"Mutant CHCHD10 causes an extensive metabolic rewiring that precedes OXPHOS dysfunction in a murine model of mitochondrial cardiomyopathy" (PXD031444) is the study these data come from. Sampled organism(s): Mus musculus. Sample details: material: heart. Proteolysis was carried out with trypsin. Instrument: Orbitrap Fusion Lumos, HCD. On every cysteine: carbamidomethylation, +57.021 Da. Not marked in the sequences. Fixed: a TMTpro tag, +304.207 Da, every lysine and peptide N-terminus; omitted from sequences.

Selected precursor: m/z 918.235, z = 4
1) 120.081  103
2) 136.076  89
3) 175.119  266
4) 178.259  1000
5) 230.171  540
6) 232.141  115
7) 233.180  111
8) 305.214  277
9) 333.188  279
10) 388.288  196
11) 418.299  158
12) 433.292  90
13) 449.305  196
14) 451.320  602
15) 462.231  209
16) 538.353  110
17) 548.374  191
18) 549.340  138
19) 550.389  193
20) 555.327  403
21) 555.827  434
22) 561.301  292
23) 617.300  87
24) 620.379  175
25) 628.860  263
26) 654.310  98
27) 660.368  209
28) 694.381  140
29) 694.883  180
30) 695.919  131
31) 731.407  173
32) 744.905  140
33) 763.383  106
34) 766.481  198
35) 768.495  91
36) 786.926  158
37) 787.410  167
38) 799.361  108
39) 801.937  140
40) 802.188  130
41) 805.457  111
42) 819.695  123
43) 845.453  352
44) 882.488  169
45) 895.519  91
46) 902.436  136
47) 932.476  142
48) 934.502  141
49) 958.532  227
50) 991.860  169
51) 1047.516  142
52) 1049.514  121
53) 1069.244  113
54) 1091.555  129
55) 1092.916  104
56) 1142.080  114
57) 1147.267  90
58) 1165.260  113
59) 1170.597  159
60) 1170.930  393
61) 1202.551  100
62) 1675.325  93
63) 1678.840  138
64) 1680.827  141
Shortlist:
  KQEDFMTTMDAN(+0.98)EEKINAVVETGR [possible, 45%]
  KQEDFMTTMDANEEKINAVVETGR via the M+1 peak [unlikely, 35%]
Measured neutral mass: 3668.911 Da
Peak identities for the leading candidate:
120.081 → immonium F
175.119 → y1
232.141 → y2
305.214 → tag ion
333.188 → y3
433.292 → b2++
462.231 → y4
555.327 → b4++
555.827 → b4++ iso1
561.301 → y5
628.860 → b5++
660.368 → y6
694.381 → b6++
694.883 → b6++ iso1
695.919 → y10++
731.407 → y7
744.905 → b7++
845.453 → y8
958.532 → y9
1091.555 → y17++
1142.080 → y18++